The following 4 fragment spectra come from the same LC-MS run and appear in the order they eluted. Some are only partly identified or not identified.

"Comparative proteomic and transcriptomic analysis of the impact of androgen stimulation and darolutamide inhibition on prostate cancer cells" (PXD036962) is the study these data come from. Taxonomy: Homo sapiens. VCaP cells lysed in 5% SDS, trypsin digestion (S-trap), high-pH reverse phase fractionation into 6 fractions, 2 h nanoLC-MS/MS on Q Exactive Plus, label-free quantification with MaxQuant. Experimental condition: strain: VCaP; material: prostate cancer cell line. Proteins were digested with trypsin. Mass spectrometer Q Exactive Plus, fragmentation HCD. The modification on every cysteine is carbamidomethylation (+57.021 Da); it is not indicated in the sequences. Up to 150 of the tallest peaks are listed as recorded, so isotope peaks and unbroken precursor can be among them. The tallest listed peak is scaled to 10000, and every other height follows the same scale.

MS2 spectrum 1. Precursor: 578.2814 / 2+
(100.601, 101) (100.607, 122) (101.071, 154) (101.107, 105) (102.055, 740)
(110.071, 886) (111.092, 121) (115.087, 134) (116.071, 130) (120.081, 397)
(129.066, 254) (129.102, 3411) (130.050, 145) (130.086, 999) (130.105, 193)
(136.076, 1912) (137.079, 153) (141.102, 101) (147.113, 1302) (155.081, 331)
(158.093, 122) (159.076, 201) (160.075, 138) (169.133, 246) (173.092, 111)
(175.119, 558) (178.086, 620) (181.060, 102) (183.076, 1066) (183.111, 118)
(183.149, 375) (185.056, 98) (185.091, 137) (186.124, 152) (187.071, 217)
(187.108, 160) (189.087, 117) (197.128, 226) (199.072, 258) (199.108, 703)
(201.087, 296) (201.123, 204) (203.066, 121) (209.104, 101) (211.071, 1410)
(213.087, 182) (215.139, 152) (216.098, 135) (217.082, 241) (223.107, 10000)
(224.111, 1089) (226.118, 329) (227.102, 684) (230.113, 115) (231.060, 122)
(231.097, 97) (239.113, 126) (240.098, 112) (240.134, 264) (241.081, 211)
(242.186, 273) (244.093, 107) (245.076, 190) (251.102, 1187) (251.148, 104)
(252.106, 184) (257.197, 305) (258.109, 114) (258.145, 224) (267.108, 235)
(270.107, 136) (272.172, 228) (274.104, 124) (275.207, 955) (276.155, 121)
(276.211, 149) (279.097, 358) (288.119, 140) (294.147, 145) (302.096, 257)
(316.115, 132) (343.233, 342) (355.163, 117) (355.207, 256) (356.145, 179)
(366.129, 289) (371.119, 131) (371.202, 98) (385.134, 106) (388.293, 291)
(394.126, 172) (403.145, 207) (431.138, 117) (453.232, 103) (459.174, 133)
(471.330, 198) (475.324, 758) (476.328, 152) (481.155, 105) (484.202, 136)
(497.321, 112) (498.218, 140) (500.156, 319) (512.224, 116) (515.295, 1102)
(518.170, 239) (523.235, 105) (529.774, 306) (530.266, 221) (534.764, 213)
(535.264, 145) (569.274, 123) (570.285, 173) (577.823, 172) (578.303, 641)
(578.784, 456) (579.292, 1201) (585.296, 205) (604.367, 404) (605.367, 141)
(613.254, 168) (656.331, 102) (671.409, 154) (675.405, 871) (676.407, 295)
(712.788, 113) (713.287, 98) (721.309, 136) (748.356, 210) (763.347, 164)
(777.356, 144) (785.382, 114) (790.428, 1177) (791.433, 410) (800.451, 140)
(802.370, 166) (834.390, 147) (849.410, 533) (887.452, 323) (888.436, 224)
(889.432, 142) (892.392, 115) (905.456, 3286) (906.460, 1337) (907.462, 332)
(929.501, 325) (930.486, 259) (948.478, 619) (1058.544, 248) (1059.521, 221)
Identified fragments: -
Best hit: no confident match
Precursor neutral mass: 1154.548 Da

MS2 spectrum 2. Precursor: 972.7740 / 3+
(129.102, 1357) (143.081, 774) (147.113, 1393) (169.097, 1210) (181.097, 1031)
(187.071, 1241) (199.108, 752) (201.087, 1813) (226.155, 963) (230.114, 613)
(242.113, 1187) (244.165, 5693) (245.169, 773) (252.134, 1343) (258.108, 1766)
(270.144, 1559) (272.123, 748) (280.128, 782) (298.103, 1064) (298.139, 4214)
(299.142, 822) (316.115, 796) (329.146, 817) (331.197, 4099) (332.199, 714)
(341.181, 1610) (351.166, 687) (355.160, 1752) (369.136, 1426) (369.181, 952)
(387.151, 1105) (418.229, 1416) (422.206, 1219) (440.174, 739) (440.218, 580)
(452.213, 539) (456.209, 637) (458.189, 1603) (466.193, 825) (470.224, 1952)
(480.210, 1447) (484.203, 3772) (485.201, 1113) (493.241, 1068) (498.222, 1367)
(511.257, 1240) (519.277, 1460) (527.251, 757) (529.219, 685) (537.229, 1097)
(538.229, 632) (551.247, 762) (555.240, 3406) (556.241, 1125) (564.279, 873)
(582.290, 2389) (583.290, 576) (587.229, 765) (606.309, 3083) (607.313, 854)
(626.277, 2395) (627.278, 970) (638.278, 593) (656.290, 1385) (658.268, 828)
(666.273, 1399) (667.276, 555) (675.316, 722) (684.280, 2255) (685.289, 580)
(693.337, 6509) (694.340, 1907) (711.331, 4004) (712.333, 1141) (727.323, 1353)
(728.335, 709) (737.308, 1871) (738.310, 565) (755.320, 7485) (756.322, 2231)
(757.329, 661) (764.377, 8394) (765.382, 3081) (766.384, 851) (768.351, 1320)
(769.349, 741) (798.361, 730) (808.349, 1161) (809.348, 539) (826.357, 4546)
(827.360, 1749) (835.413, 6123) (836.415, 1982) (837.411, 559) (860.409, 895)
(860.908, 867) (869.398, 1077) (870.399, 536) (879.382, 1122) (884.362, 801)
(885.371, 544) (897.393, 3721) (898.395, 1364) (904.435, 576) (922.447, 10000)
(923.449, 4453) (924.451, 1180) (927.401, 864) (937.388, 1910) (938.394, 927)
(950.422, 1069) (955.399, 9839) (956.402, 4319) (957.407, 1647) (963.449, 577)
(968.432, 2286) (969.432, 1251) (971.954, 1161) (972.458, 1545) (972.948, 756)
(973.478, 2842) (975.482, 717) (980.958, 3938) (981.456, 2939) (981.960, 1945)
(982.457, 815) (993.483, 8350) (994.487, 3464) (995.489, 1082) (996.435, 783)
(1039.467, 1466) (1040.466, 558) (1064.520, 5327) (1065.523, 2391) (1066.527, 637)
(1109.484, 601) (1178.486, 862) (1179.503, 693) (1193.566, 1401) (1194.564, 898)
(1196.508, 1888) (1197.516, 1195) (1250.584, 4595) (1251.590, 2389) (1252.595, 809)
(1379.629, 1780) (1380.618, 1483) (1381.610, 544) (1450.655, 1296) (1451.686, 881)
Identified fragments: -
Best hit: not identified
Precursor neutral mass: 2915.300 Da

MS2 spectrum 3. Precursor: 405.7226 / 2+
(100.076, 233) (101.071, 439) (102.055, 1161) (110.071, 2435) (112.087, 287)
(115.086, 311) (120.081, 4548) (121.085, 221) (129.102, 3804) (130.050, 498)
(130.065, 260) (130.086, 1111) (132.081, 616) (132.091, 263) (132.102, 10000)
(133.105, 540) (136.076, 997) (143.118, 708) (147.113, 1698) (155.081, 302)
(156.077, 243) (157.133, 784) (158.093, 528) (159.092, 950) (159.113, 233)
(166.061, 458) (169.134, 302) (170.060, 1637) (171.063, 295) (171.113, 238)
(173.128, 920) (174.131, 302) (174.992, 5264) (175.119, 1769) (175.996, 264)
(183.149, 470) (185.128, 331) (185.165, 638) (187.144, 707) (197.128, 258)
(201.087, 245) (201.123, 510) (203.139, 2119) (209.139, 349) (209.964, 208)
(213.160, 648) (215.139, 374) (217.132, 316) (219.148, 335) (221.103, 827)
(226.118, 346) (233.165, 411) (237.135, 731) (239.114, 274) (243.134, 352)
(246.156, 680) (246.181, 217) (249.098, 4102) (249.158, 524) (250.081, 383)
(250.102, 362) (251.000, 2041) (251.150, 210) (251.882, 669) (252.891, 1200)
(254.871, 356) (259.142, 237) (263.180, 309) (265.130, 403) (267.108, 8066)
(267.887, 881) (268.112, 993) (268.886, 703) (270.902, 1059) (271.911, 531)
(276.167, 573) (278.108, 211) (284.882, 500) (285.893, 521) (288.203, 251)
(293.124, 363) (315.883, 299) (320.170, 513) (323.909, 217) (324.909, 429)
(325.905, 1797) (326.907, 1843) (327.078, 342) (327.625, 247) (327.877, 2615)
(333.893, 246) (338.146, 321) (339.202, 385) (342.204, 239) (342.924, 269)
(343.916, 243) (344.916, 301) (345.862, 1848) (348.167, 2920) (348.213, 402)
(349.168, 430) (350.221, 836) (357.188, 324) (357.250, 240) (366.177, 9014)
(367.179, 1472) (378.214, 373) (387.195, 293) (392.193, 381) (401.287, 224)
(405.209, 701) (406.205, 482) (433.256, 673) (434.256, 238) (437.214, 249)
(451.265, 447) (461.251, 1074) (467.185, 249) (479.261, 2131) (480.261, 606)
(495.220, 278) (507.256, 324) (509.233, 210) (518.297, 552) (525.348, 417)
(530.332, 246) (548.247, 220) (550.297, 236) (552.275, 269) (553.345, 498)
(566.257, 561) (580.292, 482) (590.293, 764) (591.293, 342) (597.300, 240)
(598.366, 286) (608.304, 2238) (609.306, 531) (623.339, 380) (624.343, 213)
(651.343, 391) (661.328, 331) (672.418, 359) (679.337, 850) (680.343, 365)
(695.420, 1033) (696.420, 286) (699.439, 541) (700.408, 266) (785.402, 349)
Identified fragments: -
Best hit: not identified
Precursor neutral mass: 809.431 Da

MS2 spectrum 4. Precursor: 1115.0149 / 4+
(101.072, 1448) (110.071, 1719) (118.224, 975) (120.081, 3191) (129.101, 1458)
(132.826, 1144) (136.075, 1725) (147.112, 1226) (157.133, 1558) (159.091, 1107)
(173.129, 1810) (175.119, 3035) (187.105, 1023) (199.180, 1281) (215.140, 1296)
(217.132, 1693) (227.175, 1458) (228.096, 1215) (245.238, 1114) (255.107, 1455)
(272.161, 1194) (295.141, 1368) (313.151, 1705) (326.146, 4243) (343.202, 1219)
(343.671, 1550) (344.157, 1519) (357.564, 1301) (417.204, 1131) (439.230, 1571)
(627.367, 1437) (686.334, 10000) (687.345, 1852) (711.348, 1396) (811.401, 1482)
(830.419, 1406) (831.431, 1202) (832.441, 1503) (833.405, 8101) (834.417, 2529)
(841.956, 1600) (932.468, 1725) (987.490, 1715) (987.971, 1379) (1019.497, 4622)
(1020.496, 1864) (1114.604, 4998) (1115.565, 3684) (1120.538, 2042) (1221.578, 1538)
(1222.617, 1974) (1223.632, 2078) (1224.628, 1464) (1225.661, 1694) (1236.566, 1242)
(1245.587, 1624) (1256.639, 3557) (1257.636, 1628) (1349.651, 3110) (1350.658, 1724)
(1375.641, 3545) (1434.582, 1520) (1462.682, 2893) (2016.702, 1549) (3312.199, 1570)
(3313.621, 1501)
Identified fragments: -
Best hit: none found
Precursor neutral mass: 4456.030 Da